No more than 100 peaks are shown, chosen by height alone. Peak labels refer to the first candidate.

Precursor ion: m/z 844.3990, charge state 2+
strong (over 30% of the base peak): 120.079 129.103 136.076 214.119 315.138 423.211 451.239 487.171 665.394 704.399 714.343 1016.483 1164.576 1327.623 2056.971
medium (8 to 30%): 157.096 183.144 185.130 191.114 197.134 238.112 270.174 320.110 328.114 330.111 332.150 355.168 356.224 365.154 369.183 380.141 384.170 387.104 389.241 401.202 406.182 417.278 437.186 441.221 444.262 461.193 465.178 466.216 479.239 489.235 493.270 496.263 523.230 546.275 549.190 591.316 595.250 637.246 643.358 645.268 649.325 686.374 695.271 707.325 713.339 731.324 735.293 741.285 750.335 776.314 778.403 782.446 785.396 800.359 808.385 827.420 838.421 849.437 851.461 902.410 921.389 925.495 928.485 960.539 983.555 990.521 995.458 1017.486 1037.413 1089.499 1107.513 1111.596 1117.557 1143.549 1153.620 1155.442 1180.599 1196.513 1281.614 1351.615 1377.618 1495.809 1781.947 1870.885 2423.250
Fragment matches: 389.241 y3, 704.399 y6, 1107.513 y10, 1164.576 y11, 1327.623 y12, 157.096 b2, 214.119 b3, 741.285 b8, 714.343 b14++, 686.374 y6-H2O, 1089.499 y10-H2O, 1037.413 b11-H2O, 129.103 a2, 444.262 int(ALMK), 120.079 immonium F, 136.076 immonium Y
Candidate: VGGFYGGCNEALMKLE
Posterior probability: 99%
Modifications: none
Elemental formula: C74H114N18O23S2
Mass error: +5.3 ppm
Matched intensity: 25%
Bonds covered: 9 of 15
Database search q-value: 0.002
Source protein: Dipeptidyl peptidase 1 (CTSC, P53634)
Residues whose order the peaks leave open: V1-G2, G7-C8, N9-E10, A11-M13, L15-E16

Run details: Organism(s): Homo sapiens. Conditions of this sample: run type: fraction series; strain: IHW09063; material: HLA-homozygous B lymphoblastoid cells; medium: RPMI with 15% fetal bovine serum and sodium pyruvate; extract: HLA-DQ-bound peptides (SPVL3 antibody affinity eluate); fraction: RP-HPLC fraction 24. Protease digestion: not performed. Data acquired on TripleTOF 5600.